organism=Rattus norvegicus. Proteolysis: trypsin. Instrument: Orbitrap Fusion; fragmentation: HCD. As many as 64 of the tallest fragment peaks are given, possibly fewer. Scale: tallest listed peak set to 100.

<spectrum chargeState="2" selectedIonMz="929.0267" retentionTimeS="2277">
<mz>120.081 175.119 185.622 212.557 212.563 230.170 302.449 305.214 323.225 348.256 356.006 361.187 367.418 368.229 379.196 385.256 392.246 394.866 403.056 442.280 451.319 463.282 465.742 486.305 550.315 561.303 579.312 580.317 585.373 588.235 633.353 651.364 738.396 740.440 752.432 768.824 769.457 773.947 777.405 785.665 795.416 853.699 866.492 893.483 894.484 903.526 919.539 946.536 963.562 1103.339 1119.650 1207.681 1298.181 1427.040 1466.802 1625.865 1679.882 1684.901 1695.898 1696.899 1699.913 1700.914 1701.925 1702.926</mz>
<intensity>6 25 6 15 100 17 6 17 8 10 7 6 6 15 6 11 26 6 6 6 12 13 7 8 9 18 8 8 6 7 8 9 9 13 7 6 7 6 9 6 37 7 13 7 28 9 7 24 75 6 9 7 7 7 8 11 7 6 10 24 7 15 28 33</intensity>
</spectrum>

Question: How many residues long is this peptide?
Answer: 16 amino acid residues.

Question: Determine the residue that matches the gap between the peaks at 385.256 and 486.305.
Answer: The gap equals 101.049 and corresponds to threonine (T), which has a residue mass of 101.048.

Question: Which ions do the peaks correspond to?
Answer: 175.119 = y1; 385.256 = y3; 486.305 = y4; 585.373 = y5; 769.457 = y7; 963.562 = y9; 1119.650 = y11; 392.246 = b1; 463.282 = b2; 550.315 = b3; 651.364 = b4; 738.396 = b5; 795.416 = b6; 894.484 = b7; 368.229 = y3-NH3; 752.432 = y7-NH3; 946.536 = y9-NH3; 633.353 = b4-H2O; 777.405 = b6-H2O; 866.492 = a7; 379.196 = PPPS internal; 579.312 = PPPSVT internal; 305.214 = tag ion

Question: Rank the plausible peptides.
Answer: [+304.2071]-SASTSGVPPPSVTPLR
Probability: 99%

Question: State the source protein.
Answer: Neuronal tyrosine-phosphorylated phosphoinositide-3-kinase adaptor 2 (Nyap2, A0A8I5ZK71), residues 650 to 665.

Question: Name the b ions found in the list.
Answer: b1, b2, b3, b4, b5, b6 and b7.